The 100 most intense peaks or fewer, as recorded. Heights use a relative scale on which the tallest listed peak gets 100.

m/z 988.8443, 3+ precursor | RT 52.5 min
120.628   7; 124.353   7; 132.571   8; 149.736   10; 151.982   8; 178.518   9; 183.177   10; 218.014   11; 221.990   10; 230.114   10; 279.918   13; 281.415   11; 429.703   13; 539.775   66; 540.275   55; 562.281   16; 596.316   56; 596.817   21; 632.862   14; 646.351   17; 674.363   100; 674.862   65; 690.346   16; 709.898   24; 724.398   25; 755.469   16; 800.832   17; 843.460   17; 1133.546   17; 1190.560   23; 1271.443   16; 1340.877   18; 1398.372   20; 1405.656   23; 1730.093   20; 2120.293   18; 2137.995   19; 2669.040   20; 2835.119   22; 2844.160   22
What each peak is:
m/z 562.281: y5
m/z 690.346: y6 +Q
m/z 1133.546: y10
m/z 1190.560: y11 +G
m/z 1405.656: y14 +GSA
m/z 539.775: b10 2+
m/z 596.316: b11 2+ +L
m/z 674.363: b13 2+ +VG
m/z 843.460: b17-H2O 2+
m/z 230.114: int. TQ
m/z 540.275: b10 2+ iso1
m/z 596.817: b11 2+ iso1
m/z 674.862: b13 2+ iso1
ID: VISHYVNHGALVGVLGSAGSENIQGETQK
Chance of being right: 90%
Theoretical neutral mass: 2963.5101 Da | Matched intensity: 54% | Backbone bonds with an ion: 8 of 28 | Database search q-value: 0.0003 | Protein match: Fructose-1,6-bisphosphatase class 1 (fbp, A0A2K8UEU4) | Measured neutral mass: 2963.511 Da

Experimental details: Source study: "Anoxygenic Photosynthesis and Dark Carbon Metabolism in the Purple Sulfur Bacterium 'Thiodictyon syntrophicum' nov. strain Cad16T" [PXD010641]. The sample derives from Candidatus Thiodictyon syntrophicum str. Cad16. Purple sulfur bacterium str. Cad16T cultures were incubated in dialysis bags in the Lake Cadagno chemocline for three months. Samples were taken during day (light) and night (dark) to compare the proteome by label-free quantitative proteomics. Recorded for this sample: strain: Cad16T; genome: GCA_002813775.1; material: cells from in situ dialysis bag culture; medium: autotrophic Pfennig's medium II; setting: Lake Cadagno chemocline, in situ. The proteins underwent trypsin digestion. Spectra were recorded on Q Exactive using HCD fragmentation.